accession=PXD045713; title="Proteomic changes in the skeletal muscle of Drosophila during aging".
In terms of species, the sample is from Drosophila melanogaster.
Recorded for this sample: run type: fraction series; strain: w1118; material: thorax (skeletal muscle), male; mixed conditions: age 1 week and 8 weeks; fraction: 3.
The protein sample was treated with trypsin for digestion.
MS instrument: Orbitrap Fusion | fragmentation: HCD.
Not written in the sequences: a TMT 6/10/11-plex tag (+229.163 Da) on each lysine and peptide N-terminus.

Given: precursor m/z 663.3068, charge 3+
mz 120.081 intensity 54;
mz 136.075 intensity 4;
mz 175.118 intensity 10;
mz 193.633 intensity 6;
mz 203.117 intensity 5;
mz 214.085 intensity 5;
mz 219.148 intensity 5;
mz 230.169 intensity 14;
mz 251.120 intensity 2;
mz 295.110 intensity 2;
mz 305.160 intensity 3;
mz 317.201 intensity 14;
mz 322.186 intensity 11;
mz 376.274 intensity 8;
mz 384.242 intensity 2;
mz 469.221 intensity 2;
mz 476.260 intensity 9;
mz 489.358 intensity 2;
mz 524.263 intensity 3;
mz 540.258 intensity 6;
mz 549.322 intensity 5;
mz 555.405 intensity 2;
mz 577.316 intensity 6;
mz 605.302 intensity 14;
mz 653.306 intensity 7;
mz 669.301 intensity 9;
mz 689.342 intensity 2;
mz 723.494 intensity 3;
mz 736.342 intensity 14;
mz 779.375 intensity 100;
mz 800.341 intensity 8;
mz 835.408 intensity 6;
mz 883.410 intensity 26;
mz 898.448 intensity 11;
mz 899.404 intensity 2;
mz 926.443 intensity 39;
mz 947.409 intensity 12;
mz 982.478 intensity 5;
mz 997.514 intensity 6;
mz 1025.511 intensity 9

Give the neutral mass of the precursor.
1986.899 Da. Working: subtract the proton mass 1.00728 from the m/z, then multiply by 3.

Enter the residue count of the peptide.
A total of 14 residues.

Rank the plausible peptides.
SPYSDFVFM[+15.9949]EAM[+15.9949]FR
Probability correct: 0.99
Also possible: none in contention

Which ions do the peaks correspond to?
120.081 [immonium F] | 136.075 [immonium Y] | 175.118 [y1] | 230.169 [intact tag] | 295.110 [internal FM[+15.9949]] | 305.160 [y2-NH3] | 317.201 [b1] | 322.186 [y2] | 469.221 [y3] | 476.260 [y4-CH4SO] | 540.258 [y4] | 549.322 [a3] | 577.316 [b3] | 605.302 [y5-CH4SO] | 669.301 [y5] | 779.375 [b5] | 898.448 [a6] | 899.404 [y7-CH4SO] | 926.443 [b6] | 997.514 [a7] | 1025.511 [b7]